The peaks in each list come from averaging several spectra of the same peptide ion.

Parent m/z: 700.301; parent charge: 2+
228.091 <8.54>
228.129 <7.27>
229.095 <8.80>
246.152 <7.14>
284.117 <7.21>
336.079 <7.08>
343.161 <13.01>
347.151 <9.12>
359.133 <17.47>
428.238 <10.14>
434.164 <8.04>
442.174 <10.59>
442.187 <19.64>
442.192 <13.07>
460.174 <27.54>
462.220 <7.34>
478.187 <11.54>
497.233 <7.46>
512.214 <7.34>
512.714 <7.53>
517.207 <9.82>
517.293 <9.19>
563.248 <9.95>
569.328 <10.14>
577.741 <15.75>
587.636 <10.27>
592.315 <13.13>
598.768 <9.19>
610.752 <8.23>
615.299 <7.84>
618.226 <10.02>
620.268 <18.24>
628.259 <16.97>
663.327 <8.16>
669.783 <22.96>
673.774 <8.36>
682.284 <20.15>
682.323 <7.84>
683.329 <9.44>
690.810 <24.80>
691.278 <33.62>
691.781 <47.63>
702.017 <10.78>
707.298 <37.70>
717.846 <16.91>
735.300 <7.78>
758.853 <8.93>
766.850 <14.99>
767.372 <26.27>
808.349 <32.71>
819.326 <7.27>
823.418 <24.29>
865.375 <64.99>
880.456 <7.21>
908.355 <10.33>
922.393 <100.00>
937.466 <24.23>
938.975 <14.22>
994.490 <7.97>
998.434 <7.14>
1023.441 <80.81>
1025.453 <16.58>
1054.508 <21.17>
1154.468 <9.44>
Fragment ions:
ion	m/z
b3-H2O	228.09
y2	246.15
b4-H2O	359.13
b5-H2O	460.17
b5	478.19
y11^2+	512.21
y11^2+ 13C	512.71
b6-H2O	517.21
y5	563.25
y12^2+	577.74
y6	620.27
y13^2+	628.26
precursor-H2O^2+	691.28
precursor-NH3^2+	691.78
y7	707.30
y8	808.35
b10-H2O	819.33
y9	865.38
y10	922.39
y11	1023.44
b13	1154.47
Candidates, best first:
#1 SGTMTGGTSGGMEAR [very high, 99%]
Calculated monoisotopic mass: 1398.5868 Da; Intensity explained: 52%

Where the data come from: Sample: Zea mays. The fragments were produced by CID.